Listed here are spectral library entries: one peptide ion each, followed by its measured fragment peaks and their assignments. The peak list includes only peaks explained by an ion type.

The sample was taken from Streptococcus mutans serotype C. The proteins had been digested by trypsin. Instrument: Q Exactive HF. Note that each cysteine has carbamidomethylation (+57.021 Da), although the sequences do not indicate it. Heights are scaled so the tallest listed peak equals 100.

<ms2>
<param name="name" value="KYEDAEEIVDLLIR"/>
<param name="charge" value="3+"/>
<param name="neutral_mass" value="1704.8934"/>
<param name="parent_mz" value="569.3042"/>
<Mz>136.076 175.119 199.180 201.123 215.102 227.175 229.118 241.082 259.092 271.175 288.202 293.112 316.113 328.187 342.201 384.258 401.286 403.199 421.207 441.269 445.156 514.370 536.234 589.263 607.272 612.372 629.397 718.300 728.465 736.313 837.359 841.548 847.343 865.356 950.445 960.425 970.589 978.441 1192.524</Mz>
<intensity>8 22 5 6 7 4 6 4 2 8 14 2 2 6 7 2 26 2 6 2 5 55 8 2 11 4 100 4 73 25 5 12 7 61 5 5 4 22 5</intensity>
<label>"immonium Y" "y1+" "internal LL-CO" "internal DL-CO" "internal VD" "internal LL" "internal DL" "internal EE-H2O" "internal EE" "y2-NH3+" "y2+" "internal YE" "internal EDA" "internal IVD" "internal EIV" "y3-NH3+" "y3+" "b3-H2O+" "b3+" "internal IVDL" "internal EDAE" "y4+" "b4+" "b5-H2O+" "b5+" "y5-NH3+" "y5+" "b6-H2O+" "y6+" "b6+" "a7+" "y7+" "b7-H2O+" "b7+" "a8+" "b8-H2O+" "y8+" "b8+" "b10+"</label>
</ms2>
P(correct): 0.99

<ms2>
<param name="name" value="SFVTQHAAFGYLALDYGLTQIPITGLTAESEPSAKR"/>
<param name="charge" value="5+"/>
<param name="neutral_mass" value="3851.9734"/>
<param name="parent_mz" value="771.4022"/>
<Mz>312.192 334.176 336.118 369.214 558.335 673.848 774.409 778.916 835.454 835.959 842.407 903.457 950.006 974.490 989.485 1046.499 1075.537 1188.621 1209.561 1245.647 1322.646 1346.672 1393.675 1466.779 1556.835</Mz>
<intensity>10 9 9 9 32 17 26 100 14 16 16 20 9 24 15 24 40 10 36 18 12 22 12 10 33</intensity>
<label>"internal PIT" "b3+" "internal DYG" "internal PITG" "y5+" "y13++" "y7+" "y15++" "y16++" "y16++ 13C" "b8+" "y8+" "y18++" "y9+" "b9+" "b10+" "y10+" "y11+" "b11+" "y12+" "b12+" "y13+" "b13+" "b28-H2O++" "y15+"</label>
</ms2>
P(correct): 0.99

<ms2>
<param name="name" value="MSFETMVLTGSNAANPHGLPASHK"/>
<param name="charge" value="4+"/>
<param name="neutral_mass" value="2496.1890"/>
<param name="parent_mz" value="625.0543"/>
<Mz>191.085 284.171 360.152 378.164 445.243 521.282 539.291 564.791 578.228 596.233 709.264 709.398 720.854 727.276 729.371 771.378 779.884 826.342 846.451 925.481 943.510 1057.547</Mz>
<intensity>27 29 15 13 15 12 100 12 45 15 35 71 26 36 55 13 51 15 33 12 97 15</intensity>
<label>"a2+" "y2+" "internal TGSN" "internal FET" "internal TMVL" "y5-H2O+" "y5+" "y11++" "b5-H2O+" "b5+" "b6-H2O+" "y7+" "y15-NH3++" "b6+" "y15++" "y16-NH3++" "y16++" "b7+" "y8+" "y9-H2O+" "y9+" "y10+"</label>
</ms2>
P(correct): 0.99